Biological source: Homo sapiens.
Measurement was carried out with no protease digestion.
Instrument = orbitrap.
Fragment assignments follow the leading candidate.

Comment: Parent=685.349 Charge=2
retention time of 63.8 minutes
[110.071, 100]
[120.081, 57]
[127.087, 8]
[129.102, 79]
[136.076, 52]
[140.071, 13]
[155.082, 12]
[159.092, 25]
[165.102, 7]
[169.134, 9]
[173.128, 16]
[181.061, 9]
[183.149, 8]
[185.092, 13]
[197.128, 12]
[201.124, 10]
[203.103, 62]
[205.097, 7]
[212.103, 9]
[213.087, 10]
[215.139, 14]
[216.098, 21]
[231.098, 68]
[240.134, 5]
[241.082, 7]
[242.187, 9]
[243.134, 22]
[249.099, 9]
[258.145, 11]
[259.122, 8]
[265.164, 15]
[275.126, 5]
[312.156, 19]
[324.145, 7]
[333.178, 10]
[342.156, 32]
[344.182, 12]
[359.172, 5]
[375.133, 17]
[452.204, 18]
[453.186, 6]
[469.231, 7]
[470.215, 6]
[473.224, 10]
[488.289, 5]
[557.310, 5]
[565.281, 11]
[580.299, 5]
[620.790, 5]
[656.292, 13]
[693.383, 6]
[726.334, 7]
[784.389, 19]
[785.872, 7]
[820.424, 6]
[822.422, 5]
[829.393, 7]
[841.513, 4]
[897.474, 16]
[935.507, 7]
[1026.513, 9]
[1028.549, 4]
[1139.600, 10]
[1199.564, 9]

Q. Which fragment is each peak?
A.
- y1 +W, 205.097
- y2 +H, 342.156
- y3 +Q, 470.215
- y4 +W, 656.292
- y5 +K, 784.389
- y6 +L, 897.474
- y7 +E, 1026.513
- y8 +L, 1139.600
- b2 +TE, 231.098
- b3 +L, 344.182
- b4 +E, 473.224
- b8, 1028.549
- y2-H2O, 324.145
- y3-H2O, 452.204
- y3-NH3, 453.186
- b2-H2O, 213.087
- a2, 203.103
- internal EL-CO, 215.139
- internal LK, 242.187
- internal EL, 243.134
- internal ELKW, 557.310
- internal KWQH, 580.299
- Imm-H, 110.071
- Imm-W, 159.092

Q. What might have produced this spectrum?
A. {"TELELKWQHW": "99%"}

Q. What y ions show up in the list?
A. y1, y2, y3, y4, y5, y6, y7 and y8.